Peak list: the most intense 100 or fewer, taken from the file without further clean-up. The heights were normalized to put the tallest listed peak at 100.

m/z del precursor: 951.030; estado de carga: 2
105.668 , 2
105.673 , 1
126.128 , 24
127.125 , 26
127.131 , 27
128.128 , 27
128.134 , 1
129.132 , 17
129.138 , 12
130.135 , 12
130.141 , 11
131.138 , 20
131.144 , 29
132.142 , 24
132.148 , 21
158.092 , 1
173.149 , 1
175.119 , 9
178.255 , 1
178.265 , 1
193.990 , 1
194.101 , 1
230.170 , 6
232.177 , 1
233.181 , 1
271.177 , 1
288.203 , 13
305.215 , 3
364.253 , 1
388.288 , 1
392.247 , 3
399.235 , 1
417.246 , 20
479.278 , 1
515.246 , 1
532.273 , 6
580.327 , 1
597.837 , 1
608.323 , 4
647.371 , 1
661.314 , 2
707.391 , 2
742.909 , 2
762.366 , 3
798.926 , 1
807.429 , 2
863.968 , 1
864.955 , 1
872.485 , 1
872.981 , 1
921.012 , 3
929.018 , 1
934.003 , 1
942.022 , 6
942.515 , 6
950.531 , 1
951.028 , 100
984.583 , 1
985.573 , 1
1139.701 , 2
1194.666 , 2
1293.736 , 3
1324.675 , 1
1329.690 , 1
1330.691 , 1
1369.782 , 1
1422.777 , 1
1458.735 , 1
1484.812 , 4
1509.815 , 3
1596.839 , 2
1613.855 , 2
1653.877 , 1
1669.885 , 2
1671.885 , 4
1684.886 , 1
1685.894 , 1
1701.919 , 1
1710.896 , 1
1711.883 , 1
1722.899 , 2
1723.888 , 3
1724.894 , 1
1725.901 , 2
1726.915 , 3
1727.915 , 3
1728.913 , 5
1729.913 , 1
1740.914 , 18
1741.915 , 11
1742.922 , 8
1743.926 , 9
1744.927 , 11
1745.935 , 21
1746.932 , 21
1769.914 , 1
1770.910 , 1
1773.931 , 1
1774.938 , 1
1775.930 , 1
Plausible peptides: {"[TMTpro]-SSEVK[TMTpro]TEDELR": 0.99}
Formula: C68[13C]14H139N17[15N]4O29
Calculated mass: 1900.0399 Da
Share of listed intensity explained: 72%
Backbone bonds with an ion: 10 of 10
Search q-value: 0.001
Protein: Methylglutaconyl-CoA hydratase, mitochondrial (Auh, Q9JLZ3)
Precursor neutral mass: 1900.045 Da
Interpreted peaks: [(126.13, "tag reporter"), (127.13, "tag reporter"), (127.13, "tag reporter"), (128.13, "tag reporter"), (128.13, "tag reporter"), (129.13, "tag reporter"), (129.14, "tag reporter"), (130.14, "tag reporter"), (130.14, "tag reporter"), (131.14, "tag reporter"), (131.14, "tag reporter"), (132.14, "tag reporter"), (132.15, "tag reporter"), (158.09, "y1-NH3"), (175.12, "y1"), (271.18, "y2-NH3"), (288.20, "y2"), (305.22, "tag ion"), (364.25, "a1"), (392.25, "b1"), (399.24, "y3-H2O"), (417.25, "y3"), (479.28, "b2"), (515.25, "y4-NH3"), (532.27, "y4"), (580.33, "a3"), (597.84, "y7^2+"), (608.32, "b3"), (647.37, "y8^2+"), (661.31, "y5"), (707.39, "b4"), (742.91, "b8^2+"), (762.37, "y6"), (807.43, "b9^2+"), (863.97, "b10^2+"), (942.02, "prec-H2O^2+"), (951.03, "prec^2+"), (1139.70, "b5"), (1194.67, "y7"), (1293.74, "y8"), (1369.78, "b7"), (1422.78, "y9"), (1484.81, "b8"), (1509.82, "y10"), (1596.84, "b9-NH3"), (1613.86, "b9")]

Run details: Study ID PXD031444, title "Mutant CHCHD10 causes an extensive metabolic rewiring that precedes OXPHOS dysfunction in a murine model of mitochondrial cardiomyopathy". Organism(s): Mus musculus. Sample details: material: heart. The peptides come from proteins digested with trypsin. Tandem mass spectra were obtained on Orbitrap Fusion Lumos by means of HCD fragmentation.